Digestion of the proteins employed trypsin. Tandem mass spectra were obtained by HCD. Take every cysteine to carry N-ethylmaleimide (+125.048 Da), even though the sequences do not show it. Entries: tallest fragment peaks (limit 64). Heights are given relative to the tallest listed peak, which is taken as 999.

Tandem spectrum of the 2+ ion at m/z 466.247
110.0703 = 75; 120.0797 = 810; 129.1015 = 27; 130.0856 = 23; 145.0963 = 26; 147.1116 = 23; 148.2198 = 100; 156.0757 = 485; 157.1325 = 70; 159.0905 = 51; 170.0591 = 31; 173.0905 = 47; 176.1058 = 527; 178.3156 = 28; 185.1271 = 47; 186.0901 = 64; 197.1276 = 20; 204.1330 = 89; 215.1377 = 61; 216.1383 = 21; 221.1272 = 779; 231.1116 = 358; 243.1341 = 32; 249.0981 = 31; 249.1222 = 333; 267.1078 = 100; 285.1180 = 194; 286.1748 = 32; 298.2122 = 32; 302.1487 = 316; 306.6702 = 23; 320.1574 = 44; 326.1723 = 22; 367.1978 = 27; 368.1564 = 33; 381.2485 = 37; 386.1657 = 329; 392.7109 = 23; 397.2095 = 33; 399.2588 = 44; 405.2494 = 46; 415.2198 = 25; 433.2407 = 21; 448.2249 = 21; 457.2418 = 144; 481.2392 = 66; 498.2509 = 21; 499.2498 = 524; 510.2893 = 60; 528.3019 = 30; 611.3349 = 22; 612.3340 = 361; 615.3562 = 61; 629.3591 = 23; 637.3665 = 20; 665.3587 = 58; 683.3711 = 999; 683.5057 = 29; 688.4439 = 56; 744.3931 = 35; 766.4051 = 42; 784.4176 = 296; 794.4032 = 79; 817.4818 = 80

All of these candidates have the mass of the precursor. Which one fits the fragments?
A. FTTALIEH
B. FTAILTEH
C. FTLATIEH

The answer is FTAILTEH, option B.

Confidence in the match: firm, 99%
Peak assignments: H immonium (110.0703); F immonium (120.0797); internal-TA-CO (145.0963); y1 (156.0757); internal-AI-CO (157.1325); internal-TA (173.0905); internal-AI (185.1271); internal-LT-H2O (197.1276); internal-LT (215.1377); a2 (221.1272); b2-H2O (231.1116); b2 (249.1222); y2-H2O (267.1078); y2 (285.1180); internal-TAI (286.1748); internal-AIL (298.2122); b3-H2O (302.1487); y5++ (306.6702); b3 (320.1574); y3-H2O (368.1564); y3 (386.1657); y7++ (392.7109); internal-TAIL (399.2588); a4 (405.2494); b4 (433.2407); p-H2O++ (457.2418); y4-H2O (481.2392); y4 (499.2498); y5 (612.3340); b6-H2O (629.3591); y6-H2O (665.3587); y6 (683.3711); y7-H2O (766.4051); y7 (784.4176)